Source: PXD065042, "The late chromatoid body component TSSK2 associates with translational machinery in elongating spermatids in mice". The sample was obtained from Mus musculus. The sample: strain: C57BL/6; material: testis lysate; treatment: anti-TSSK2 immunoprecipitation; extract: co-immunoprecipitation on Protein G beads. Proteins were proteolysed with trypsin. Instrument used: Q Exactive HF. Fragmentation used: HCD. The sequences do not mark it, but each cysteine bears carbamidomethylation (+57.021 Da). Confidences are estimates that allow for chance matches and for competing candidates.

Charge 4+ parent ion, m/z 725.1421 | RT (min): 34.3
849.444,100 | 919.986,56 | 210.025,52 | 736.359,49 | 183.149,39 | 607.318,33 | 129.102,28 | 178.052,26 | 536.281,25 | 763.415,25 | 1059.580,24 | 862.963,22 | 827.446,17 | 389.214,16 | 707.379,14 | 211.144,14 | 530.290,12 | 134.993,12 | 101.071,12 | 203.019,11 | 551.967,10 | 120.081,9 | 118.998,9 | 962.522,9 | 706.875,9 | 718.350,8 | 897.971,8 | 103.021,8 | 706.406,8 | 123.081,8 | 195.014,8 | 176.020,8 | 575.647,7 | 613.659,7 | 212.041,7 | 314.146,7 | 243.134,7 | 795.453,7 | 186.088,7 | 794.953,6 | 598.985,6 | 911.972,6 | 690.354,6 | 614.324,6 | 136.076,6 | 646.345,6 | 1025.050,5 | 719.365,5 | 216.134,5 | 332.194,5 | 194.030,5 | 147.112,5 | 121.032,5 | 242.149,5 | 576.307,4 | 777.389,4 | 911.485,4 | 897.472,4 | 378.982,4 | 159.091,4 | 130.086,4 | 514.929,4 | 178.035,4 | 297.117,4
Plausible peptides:
  KDSSITGELEKQ(-nh3)LLQANPILEAFGNAK, 65%
Peak assignments: 849.444 is y8; 919.986 is b17++; 736.359 is y7; 183.149 is internal PI-CO; 607.318 is y6; 129.102 is y1-H2O; 536.281 is y5; 763.415 is b14++; 1059.580 is y10; 862.963 is b16++; 827.446 is b15++; 389.214 is y4; 707.379 is b13++ iso1; 211.144 is internal PI; 530.290 is y10++; 101.071 is imm(Q); 551.967 is b15+++; 120.081 is imm(F); 962.522 is y9; 706.875 is b13++; 718.350 is y7-H2O; 575.647 is b16+++; 613.659 is b17+++; 314.146 is internal QAN; 243.134 is internal EL; 186.088 is internal AN; 614.324 is b6-H2O; 1025.050 is b19++; 216.134 is a2; 332.194 is y3; 147.112 is y1; 242.149 is internal LQ; 130.086 is y1-NH3